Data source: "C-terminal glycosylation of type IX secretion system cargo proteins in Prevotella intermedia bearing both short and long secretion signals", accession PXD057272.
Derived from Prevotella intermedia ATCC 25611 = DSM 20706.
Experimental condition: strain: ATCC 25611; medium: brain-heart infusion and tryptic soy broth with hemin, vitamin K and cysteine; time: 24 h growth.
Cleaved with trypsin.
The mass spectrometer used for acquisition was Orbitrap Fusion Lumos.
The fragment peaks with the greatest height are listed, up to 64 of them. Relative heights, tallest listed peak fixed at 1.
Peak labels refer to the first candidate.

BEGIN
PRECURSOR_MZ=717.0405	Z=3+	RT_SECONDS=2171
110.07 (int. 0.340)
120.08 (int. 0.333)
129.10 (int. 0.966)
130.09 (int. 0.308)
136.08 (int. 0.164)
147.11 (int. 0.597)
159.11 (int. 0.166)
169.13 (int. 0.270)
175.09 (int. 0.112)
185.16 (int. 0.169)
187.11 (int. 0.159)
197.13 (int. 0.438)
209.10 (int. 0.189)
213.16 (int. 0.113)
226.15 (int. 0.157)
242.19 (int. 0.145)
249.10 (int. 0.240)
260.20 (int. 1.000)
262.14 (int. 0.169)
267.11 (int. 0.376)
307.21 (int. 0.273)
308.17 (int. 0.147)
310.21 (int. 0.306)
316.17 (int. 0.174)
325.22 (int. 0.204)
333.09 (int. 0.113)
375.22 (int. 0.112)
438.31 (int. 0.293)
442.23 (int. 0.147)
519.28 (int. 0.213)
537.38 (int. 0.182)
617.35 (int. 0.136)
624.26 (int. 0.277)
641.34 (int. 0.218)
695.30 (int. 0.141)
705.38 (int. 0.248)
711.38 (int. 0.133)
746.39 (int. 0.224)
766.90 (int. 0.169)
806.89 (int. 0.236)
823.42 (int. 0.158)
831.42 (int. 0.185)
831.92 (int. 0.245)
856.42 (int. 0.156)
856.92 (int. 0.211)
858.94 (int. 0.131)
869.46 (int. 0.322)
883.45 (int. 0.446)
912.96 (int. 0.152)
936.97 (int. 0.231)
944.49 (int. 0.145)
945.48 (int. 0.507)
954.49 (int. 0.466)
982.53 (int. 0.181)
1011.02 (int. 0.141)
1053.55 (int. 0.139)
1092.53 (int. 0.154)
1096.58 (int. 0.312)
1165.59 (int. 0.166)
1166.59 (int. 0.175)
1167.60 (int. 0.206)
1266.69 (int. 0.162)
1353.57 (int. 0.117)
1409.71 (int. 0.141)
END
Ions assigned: 147.11 is y1+ +K, 260.20 is y2+ +L, 375.22 is y3+ +D, 617.35 is y5+ +EI, 746.39 is y6+ +E, 883.45 is y7+ +H, 442.23 is y7++, 954.49 is y8+ +A, 1053.55 is y9+ +V, 1167.60 is y10+ +N, 806.89 is y14++, 856.42 is y15++ +V, 912.96 is y16++ +I, 1011.02 is y18++ +PV, 226.15 is b2+ +KP, 325.22 is b3+ +V, 438.31 is b4+ +I, 537.38 is b5+ +V, 869.46 is b8+ +C[Carbamidomethyl]GD, 982.53 is b9+ +L, 1096.58 is b10+ +N, 1266.69 is b12+ +VA, 766.90 is b14++ +HE, 831.42 is b15++ +E, 945.48 is b17++ +ID, 129.10 is y1-H2O+, 130.09 is y1-NH3+, 242.19 is y2-H2O+, 307.21 is b3-H2O+, 936.97 is b17-NH3++, 711.38 is prec-NH3+++, 169.13 is int(PV-CO), 185.16 is int(VI-CO), 197.13 is int(PV), 209.10 is int(AH), 213.16 is int(VI), 249.10 is int(HE-H2O), 267.11 is int(HE), 308.17 is int(VAH), 310.21 is int(PVI), 333.09 is int(C[Carbamidomethyl]GD), 110.07 is immonium H, 831.92 is b15++ isotope, 856.92 is y15++ isotope
Shortlist:
#1 KPVIVC[Carbamidomethyl]GDLNVAHEEIDLK (0.90)
Modified residues: carbamidomethylation on C6
Elemental formula: C94H157N25O30S
Precursor error: -11.7 ppm
Matched intensity: 77%
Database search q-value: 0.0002
Source protein: Exodeoxyribonuclease III (xth, A0A0H5B0A6)
Location: 137-155
Taxon: Prevotella intermedia
Stretches of unproven order: C6-D8